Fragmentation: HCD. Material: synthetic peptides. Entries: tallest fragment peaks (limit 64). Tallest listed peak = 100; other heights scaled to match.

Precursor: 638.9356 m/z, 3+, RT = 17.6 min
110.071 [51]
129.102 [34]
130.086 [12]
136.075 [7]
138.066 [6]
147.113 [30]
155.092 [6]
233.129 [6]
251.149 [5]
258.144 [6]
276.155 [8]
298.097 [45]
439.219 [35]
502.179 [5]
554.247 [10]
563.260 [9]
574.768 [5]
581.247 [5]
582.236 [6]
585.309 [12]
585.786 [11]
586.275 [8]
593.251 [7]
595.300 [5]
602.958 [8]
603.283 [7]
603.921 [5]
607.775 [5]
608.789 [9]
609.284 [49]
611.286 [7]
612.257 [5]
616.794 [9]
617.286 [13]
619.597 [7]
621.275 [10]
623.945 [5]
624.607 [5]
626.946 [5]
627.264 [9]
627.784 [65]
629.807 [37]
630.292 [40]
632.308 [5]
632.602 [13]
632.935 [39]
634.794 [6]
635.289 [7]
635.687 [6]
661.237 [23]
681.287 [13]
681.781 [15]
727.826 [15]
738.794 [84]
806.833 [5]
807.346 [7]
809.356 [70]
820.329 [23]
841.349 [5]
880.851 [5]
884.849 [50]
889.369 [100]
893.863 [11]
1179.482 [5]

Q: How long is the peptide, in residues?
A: A total of 15 residues.

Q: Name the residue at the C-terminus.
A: Lysine, symbol K.

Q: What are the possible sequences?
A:
#1 HC(+57.02)YAEERQSAEDYEK: near certain

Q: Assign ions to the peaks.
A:
889.369 y14++
738.794 b12++
809.356 y13++
627.784 y10++
110.071 H immonium
884.849 b14++
298.097 b2
632.935 precursor-H2O+++
439.219 y3
129.102 y1-H2O
147.113 y1
820.329 b13++
661.237 b5
727.826 y12++
681.287 b11++
130.086 y1-NH3
554.247 y4
563.260 y9++
276.155 y2
593.251 y14+++
136.075 Y immonium
258.144 y2-H2O
581.247 b9++
880.851 y14-NH3++
841.349 y7